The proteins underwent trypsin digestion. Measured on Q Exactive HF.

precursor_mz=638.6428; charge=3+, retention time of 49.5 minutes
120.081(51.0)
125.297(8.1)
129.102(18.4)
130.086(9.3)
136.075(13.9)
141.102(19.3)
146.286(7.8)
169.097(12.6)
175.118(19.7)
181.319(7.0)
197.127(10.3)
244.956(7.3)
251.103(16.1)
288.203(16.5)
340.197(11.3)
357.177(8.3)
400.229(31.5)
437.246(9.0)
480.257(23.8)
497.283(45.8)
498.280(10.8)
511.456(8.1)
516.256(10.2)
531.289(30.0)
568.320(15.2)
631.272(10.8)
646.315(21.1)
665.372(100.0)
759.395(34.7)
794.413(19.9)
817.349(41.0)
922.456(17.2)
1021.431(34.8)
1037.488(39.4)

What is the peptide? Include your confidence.
PRFDDADFGVEPAPPGAR - 99%

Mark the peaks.
  175.12 y1
  400.23 y4
  497.28 y5
  568.32 y6
  665.37 y7
  794.41 y8
  516.26 b4
  631.27 b5
  817.35 b7
  1021.43 b9
  480.26 y5-NH3
  141.10 PA-CO internal
  169.10 PA internal
  120.08 F immonium